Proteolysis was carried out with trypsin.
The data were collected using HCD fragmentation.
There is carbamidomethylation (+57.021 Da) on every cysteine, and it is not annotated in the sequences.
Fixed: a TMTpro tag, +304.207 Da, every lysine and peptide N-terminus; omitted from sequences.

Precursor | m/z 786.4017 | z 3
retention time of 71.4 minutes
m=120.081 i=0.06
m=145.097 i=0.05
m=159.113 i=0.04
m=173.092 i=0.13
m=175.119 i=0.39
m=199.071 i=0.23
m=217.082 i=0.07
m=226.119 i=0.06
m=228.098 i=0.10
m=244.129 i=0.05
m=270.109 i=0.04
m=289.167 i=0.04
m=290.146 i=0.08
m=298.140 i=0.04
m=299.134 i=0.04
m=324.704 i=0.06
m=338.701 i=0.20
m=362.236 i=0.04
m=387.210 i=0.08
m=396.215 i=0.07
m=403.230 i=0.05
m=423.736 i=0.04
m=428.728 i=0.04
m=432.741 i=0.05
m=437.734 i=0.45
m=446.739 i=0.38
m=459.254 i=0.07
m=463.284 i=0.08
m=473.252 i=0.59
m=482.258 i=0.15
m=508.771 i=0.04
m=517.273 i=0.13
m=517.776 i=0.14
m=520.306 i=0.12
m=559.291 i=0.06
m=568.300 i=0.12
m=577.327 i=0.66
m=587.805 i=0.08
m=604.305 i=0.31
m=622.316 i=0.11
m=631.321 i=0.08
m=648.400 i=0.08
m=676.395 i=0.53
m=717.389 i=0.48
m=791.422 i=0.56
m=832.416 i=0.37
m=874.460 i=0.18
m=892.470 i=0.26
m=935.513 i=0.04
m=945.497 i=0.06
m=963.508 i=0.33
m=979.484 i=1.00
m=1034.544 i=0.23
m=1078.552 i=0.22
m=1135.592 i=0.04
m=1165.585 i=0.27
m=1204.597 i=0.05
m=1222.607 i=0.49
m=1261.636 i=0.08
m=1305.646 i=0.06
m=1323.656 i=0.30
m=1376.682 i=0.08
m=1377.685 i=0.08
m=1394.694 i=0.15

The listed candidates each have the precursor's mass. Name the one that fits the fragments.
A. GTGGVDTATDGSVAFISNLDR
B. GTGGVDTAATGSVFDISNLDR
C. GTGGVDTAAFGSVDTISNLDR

The answer is B.

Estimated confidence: 0.99
Fragment ions: immonium F (120.081) | int(TA-CO) (145.097) | int(TA) (173.092) | y1 (175.119) | int(DT-H2O) (199.071) | int(DT) (217.082) | int(TAA-H2O) (226.119) | int(TAA) (244.129) | y2 (290.146) | b1 (362.236) | y3 (403.230) | b2 (463.284) | y4 (517.273) | b3 (520.306) | b4 (577.327) | y5 (604.305) | a5 (648.400) | b5 (676.395) | y6 (717.389) | b6 (791.422) | y7 (832.416) | b7-H2O (874.460) | b7 (892.470) | a8 (935.513) | b8-H2O (945.497) | b8 (963.508) | y8 (979.484) | b9 (1034.544) | y9 (1078.552) | b10 (1135.592) | y10 (1165.585) | y11-H2O (1204.597) | y11 (1222.607) | b12-H2O (1261.636) | y12-H2O (1305.646) | y12 (1323.656) | y13-H2O (1376.682) | y13-H2O isotope (1377.685) | y13 (1394.694)